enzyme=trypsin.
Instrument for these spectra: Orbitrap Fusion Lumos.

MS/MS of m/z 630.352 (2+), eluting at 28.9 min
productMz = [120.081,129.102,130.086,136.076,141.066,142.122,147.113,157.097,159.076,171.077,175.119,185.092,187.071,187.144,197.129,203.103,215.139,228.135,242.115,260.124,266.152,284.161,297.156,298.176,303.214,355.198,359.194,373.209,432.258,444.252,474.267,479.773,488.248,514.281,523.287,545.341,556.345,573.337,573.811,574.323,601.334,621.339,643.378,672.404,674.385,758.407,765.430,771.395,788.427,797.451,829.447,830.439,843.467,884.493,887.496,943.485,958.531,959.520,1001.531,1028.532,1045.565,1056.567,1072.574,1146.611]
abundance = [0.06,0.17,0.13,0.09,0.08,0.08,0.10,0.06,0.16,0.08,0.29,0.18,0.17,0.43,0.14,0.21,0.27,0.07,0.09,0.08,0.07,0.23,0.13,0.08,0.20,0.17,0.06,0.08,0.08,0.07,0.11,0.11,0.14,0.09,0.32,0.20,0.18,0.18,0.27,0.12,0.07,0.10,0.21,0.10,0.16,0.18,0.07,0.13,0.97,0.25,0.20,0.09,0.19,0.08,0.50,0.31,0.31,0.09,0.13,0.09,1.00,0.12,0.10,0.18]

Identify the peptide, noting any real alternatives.
LTSAVNEIEKR, probability 0.99

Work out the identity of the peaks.
141.066 int(SA-H2O) | 159.076 int(SA) | 175.119 y1 | 187.144 a2 | 197.129 b2-H2O | 215.139 b2 | 242.115 int(TSA-H2O) | 260.124 int(TSA) | 284.161 b3-H2O | 303.214 y2 | 355.198 b4-H2O | 359.194 int(TSAV) | 373.209 b4 | 432.258 y3 | 444.252 y7²⁺ | 479.773 y8²⁺ | 514.281 y9-H2O²⁺ | 523.287 y9²⁺ | 545.341 y4 | 573.811 y10²⁺ | 674.385 y5 | 771.395 y6-NH3 | 788.427 y6 | 887.496 y7 | 958.531 y8 | 1028.532 y9-NH3 | 1045.565 y9 | 1146.611 y10